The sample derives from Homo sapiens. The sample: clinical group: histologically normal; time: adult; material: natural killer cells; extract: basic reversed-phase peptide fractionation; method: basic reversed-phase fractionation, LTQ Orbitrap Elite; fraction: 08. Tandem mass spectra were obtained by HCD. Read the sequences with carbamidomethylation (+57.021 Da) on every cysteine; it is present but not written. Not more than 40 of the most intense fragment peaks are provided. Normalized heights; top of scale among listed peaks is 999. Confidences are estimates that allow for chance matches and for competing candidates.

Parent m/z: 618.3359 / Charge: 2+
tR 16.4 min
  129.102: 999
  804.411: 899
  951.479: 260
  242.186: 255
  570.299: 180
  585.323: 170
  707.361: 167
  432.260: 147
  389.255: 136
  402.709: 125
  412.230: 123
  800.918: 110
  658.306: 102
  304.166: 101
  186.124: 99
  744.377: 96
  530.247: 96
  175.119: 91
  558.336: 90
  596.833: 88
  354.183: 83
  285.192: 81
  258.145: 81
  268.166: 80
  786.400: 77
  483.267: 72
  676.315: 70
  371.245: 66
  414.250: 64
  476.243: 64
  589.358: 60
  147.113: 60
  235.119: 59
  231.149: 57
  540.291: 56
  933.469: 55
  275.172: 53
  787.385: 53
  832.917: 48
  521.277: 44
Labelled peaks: 147.11 y1 | 275.17 y2 | 412.23 y3 | 483.27 y4 | 570.30 y5 | 707.36 y6 | 354.18 y6^2+ | 804.41 y7 | 402.71 y7^2+ | 951.48 y8 | 476.24 y8^2+ | 540.29 y9^2+ | 285.19 b2 | 432.26 b3 | 258.15 y2-NH3 | 786.40 y7-H2O | 787.39 y7-NH3 | 933.47 y8-H2O | 268.17 b2-NH3 | 414.25 b3-H2O | 129.10 a1 | 235.12 int PH | 530.25 int PHSAH | 658.31 int PHSAHQ
Peptide candidates: {"(+43.01)-LKFPHSAHQK": 0.99}
Modified residues: carbamylation on the N-terminus; Elemental formula: C56H86N18O14; Theoretical neutral mass: 1234.6571 Da; Protein: Large ribosomal subunit protein eL14 (RPL14, P50914); Protein's organism: Homo sapiens; Precursor neutral mass: 1234.657 Da